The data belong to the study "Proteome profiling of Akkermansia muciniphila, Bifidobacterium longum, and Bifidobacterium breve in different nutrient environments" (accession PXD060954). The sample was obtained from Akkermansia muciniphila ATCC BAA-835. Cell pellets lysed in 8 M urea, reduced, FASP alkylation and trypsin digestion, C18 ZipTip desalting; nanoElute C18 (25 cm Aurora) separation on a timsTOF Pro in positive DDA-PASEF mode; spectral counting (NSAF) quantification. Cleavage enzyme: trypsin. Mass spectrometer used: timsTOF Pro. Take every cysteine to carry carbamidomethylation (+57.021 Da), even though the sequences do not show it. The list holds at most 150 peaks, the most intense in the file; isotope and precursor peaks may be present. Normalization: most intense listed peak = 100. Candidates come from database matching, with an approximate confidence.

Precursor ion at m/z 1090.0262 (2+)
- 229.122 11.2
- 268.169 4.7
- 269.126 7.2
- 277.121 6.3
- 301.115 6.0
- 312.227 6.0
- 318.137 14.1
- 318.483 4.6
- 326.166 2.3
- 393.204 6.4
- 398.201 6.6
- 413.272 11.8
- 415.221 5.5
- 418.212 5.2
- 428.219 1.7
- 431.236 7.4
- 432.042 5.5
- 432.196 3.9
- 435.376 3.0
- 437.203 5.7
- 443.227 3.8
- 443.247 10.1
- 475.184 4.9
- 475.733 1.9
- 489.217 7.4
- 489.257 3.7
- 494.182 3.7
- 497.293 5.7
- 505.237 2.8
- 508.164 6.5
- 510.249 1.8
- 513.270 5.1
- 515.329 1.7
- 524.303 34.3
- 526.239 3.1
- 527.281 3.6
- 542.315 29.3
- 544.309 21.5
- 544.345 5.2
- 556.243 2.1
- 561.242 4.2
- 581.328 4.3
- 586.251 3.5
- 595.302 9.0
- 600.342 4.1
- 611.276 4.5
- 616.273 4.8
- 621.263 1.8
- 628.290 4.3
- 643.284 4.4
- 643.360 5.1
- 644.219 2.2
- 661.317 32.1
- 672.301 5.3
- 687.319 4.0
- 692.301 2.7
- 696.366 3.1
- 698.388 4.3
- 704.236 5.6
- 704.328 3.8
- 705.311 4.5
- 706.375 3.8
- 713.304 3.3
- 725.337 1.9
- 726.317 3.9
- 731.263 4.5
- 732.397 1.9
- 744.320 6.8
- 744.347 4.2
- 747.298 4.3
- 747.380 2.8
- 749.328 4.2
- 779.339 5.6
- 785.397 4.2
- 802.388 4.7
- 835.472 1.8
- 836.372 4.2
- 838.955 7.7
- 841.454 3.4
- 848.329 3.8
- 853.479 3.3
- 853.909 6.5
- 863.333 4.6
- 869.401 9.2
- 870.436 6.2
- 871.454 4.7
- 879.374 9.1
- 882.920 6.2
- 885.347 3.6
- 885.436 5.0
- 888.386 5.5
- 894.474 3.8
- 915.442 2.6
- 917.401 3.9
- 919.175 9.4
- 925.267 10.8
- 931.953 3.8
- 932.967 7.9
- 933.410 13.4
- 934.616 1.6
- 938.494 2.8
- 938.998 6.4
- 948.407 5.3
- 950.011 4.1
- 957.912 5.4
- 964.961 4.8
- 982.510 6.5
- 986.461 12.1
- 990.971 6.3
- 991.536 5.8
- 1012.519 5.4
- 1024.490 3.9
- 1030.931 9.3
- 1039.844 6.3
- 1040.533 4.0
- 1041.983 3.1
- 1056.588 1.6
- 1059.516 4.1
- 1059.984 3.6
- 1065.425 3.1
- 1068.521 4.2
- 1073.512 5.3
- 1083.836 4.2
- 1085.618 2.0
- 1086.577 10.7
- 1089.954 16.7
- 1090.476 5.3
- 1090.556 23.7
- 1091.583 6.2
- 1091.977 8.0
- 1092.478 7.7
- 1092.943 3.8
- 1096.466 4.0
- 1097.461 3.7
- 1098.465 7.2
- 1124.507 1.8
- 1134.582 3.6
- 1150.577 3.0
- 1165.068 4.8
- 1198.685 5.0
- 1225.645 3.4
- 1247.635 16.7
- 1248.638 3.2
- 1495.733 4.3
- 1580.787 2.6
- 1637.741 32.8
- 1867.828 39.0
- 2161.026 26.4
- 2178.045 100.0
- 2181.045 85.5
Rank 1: VVITEPGNTEFLW[Dioxidation]GDQVDK
Certainty: 0.35
Fragment ions: 1867.828 y16 | 524.303 b5-H2O | 1637.741 y14 | 661.317 y6 | 542.315 b5 | 413.272 b4 | 443.247 int. VITE | 879.374 y7 | 269.126 int. PGN | 990.971 y17++ | 301.115 int. GDQ | 312.227 b3 | 1040.533 b10 | 894.474 b9-NH3 | 489.257 y4